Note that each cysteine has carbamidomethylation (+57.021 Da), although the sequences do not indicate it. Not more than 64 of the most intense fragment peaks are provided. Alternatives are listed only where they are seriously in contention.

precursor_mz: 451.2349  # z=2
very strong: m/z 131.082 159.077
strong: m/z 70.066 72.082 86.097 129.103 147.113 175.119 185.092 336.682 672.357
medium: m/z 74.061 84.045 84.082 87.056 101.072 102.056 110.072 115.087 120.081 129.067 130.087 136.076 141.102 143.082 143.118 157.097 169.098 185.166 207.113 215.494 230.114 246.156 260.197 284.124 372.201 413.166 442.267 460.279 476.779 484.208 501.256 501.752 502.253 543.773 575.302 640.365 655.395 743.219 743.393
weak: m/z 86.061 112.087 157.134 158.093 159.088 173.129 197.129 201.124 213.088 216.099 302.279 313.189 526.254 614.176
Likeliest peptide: SAAPDAEIK (0.99)
Modifications: none | Chemical formula: C38H64N10O15 | Error: -0.0 ppm | Share of listed intensity explained: 67% | Backbone bonds with an ion: 6 of 8 | From protein: Uncharacterized protein (Esi_0071_0036, D7G625) | Species: Ectocarpus siliculosus | Precursor neutral mass: 900.455 Da
Assigned peaks: immonium P = 70.066; immonium E-H2O = 84.045; immonium K-NH3 = 84.082; immonium L/I = 86.097; immonium E = 102.056; int AA-CO = 115.087; y1-H2O = 129.103; y1-NH3 = 130.087; a2 = 131.082; int AP-CO = 141.102; int AA = 143.082; y1 = 147.113; b2 = 159.077; int AP = 169.098; int PD-CO = 185.092; int PD = 213.088; b3 = 230.114; y2 = 260.197; int APD = 284.124; y6++ = 336.682; y7++ = 372.201; int PDAE = 413.166; y4-H2O = 442.267; y4 = 460.279; int PDAEI = 526.254; y5 = 575.302; y6 = 672.357; y7 = 743.393

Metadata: Origin (species): Ectocarpus siliculosus. Sample details: strain: Ec32; material: histones from isolated nuclei; extract: acid-extracted histones, SDS-PAGE gel band, protease digest. Digestion: trypsin. Precursors were fragmented using HCD; instrument: Q Exactive HF-X.